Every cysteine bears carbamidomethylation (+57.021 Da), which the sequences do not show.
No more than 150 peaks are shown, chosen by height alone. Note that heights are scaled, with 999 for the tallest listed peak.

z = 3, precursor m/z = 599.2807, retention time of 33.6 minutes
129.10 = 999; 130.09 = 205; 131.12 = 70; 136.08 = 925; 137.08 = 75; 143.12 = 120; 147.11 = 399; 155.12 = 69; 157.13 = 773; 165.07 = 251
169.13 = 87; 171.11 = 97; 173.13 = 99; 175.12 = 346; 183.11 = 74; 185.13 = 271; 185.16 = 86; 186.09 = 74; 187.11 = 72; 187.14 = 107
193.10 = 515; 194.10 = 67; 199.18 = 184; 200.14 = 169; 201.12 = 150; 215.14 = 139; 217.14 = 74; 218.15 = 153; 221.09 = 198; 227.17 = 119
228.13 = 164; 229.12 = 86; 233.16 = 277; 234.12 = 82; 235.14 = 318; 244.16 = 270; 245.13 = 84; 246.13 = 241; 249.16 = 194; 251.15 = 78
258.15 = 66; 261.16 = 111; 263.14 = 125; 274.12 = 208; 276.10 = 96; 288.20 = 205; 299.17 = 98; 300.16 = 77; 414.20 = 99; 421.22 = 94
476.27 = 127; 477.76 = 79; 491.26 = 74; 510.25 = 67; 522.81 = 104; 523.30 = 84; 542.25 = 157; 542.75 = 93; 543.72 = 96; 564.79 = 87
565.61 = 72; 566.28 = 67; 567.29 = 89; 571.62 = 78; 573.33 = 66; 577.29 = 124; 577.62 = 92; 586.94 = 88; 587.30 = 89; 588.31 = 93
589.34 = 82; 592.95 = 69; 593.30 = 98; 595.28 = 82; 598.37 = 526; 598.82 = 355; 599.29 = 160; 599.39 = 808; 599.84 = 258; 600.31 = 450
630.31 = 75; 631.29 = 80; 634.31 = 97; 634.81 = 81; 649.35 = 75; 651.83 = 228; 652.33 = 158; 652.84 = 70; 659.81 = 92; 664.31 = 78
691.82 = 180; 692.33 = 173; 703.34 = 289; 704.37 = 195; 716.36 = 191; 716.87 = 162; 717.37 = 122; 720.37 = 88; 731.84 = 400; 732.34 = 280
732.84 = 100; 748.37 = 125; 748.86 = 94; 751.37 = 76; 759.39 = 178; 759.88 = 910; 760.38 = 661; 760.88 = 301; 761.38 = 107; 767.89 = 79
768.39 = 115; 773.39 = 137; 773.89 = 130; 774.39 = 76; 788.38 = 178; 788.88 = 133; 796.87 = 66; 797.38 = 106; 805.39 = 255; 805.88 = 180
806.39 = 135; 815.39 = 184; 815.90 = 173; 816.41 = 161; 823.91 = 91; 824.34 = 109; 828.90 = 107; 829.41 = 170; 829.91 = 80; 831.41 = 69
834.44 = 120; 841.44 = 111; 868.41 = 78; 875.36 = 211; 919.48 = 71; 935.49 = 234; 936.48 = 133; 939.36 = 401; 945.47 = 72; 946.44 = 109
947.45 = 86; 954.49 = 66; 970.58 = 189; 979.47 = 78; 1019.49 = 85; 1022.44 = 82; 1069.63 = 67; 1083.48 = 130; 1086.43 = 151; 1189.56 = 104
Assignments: [(147.11, "y1"), (218.15, "y2"), (491.26, "y4"), (703.34, "y6"), (1189.56, "y10"), (595.28, "y10(2+)"), (731.84, "y12(2+)"), (788.38, "y13(2+)"), (221.09, "b2"), (129.10, "y1-H2O"), (130.09, "y1-NH3"), (200.14, "y2-H2O"), (201.12, "y2-NH3"), (193.10, "a2"), (599.29, "parent(3+)"), (136.08, "immonium Y"), (137.08, "immonium Y isotope"), (194.10, "a2 isotope"), (732.34, "y12(2+) isotope"), (732.84, "y12(2+) 2nd isotope"), (788.88, "y13(2+) isotope")]
Peptide candidates:
#1 GYICIEDNKPDCIAK: 0.99
Mods: only the fixed ones
Elemental formula: C76H122N20O26S2
Calculated mass: 1794.8281 Da
Precursor error: -4.3 ppm
Share of listed intensity explained: 22%
Cleavages seen: 7 of 14
Measured neutral mass: 1794.820 Da

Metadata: Digest: trypsin.